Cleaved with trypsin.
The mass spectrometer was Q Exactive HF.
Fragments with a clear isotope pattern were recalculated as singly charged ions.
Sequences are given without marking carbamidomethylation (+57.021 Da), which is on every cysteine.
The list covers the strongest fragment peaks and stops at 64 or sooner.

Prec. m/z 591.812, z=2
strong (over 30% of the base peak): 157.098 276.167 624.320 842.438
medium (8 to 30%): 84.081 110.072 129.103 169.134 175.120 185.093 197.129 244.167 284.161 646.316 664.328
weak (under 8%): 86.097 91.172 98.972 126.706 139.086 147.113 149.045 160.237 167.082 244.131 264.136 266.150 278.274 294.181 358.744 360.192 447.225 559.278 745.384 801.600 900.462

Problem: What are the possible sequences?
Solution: VGSPPVSPADTR (99%)

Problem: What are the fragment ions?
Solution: 276.167 y2, 842.438 y8, 157.098 b2, 646.316 y6, 185.093 SP internal, 169.134 PV-CO internal, 284.161 PVS internal, 175.120 y1, 197.129 PV internal, 129.103 a2, 559.278 y5, 167.082 SP-H2O internal, 745.384 y7, 244.131 b3, 294.181 PPV internal, 266.150 PVS-H2O internal, 139.086 b2-H2O

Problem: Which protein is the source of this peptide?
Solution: Uncharacterized protein (SMACR_05018, A0A8S8ZZN2), residues 228 to 239.